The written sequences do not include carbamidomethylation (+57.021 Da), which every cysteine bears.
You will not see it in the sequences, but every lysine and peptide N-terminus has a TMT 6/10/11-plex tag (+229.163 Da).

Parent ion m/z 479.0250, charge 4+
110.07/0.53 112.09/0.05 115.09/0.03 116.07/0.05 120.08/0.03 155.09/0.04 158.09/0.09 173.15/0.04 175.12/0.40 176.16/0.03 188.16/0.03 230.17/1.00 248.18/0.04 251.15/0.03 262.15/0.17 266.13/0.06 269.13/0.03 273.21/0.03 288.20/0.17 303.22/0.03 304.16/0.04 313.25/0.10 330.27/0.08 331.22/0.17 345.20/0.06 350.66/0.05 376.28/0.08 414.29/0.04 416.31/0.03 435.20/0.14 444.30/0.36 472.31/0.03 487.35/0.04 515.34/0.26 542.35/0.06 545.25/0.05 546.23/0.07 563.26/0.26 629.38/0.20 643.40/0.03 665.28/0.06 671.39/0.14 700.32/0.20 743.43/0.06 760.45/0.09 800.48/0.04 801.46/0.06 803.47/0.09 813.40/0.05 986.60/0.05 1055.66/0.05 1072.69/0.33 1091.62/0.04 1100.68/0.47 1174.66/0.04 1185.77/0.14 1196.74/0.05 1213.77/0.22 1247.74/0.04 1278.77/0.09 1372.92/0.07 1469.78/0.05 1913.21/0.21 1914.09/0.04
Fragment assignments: y(1)+ = 175.12, y(2)+ = 304.16, y(3)+ = 435.20, y(4)+ = 563.26, y(5)+ = 700.32, y(5)++ = 350.66, y(6)+ = 813.40, y(10)+ = 1469.78, b(1)+ = 331.22, b(2)+ = 444.30, b(3)+ = 515.34, b(4)+ = 629.38, b(5)+ = 743.43, b(6)+ = 1100.68, b(7)+ = 1213.77, y(1)-NH3+ = 158.09, y(4)-H2O+ = 545.25, y(4)-NH3+ = 546.23, b(7)-NH3+ = 1196.74, a(1)+ = 303.22, a(2)+ = 416.31, a(3)+ = 487.35, a(6)+ = 1072.69, a(7)+ = 1185.77, LH internal = 251.15, HQ internal = 266.13, NK internal = 472.31, Imm-H = 110.07, Imm-R-NH3 = 112.09, intact tag = 230.17
Sequences that fit:
#1 TLANNKLHQMER - near certain
PTMs: only the fixed ones
Chemical formula: C76[13C]8H143N23[15N]2O23S
Theoretical neutral mass: 1912.0718 Da
Matched intensity: 71%
Bonds covered: 11 of 11
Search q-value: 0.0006
From protein: HAUS augmin-like complex subunit 3 (HAUS3, Q68CZ6)
Location: 559-570
Organism: Homo sapiens
Precursor neutral mass: 1912.071 Da
Order not shown by the fragments: none

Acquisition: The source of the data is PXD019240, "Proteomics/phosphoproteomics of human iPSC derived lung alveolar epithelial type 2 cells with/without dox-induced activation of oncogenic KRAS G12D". The sample was obtained from Homo sapiens. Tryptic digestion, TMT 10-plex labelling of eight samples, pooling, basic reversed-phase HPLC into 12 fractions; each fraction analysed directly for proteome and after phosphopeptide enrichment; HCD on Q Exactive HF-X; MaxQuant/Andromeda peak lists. Conditions of this sample: strain: iPSC line with NKX2-1 GFP and SFTPC tdTomato reporters; material: iPSC-derived alveolar epithelial type 2 cells; genotype: doxycycline-inducible KRAS G12D in AAVS1; extract: whole proteome; tmt mix: doxycycline vs vehicle. Proteins were cut into peptides with trypsin. The instrument was Q Exactive HF-X. Multiply charged fragments may be listed at their singly charged m/z, since the data were charge-deconvoluted.